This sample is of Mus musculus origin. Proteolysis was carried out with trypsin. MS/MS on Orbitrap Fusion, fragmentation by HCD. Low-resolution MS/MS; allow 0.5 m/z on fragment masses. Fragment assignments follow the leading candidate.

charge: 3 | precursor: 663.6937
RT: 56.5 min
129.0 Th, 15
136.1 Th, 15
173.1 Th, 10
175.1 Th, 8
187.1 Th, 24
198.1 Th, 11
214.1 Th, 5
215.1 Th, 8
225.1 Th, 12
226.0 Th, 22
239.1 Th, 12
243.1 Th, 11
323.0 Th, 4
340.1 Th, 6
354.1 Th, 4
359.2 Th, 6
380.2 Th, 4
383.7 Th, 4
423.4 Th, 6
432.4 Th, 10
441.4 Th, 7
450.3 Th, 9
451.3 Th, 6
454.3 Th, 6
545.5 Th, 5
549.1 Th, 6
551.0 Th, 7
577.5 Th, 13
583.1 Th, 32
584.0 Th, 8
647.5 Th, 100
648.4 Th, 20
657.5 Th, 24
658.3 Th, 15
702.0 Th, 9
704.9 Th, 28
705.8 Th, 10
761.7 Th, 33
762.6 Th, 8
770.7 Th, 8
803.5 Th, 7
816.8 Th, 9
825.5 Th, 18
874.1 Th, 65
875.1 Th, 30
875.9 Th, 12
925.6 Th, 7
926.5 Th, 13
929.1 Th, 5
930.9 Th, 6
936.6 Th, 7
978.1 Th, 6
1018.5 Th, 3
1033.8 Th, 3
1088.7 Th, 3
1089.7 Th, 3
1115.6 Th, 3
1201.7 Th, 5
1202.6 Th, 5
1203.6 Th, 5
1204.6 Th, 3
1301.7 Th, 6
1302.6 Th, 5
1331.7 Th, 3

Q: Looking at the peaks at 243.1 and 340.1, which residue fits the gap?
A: Observed 97.0, residue mass 97.1, matched to proline (P).

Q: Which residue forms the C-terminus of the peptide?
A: Residue: arginine (R).

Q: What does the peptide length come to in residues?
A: Length: 17 residues.

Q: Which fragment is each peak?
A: 175.1 = y1+ +R | 432.4 = y7++ | 647.5 = y11++ | 704.9 = y12++ +D | 761.7 = y13++ +I | 825.5 = y14++ +Q | 874.1 = y15++ +P | 583.1 = y15+++ | 930.9 = y16++ +N | 243.1 = b2+ +QN | 340.1 = b3+ +P | 225.1 = b2-H2O+ | 226.0 = b2-NH3+ | 450.3 = b4-H2O+ | 215.1 = a2+

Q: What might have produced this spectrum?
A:
1) QNPQIDPVSFPPQRLPR, probability 0.99

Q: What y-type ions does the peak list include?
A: y1, y7, y11, y12, y13, y14, y15 and y16.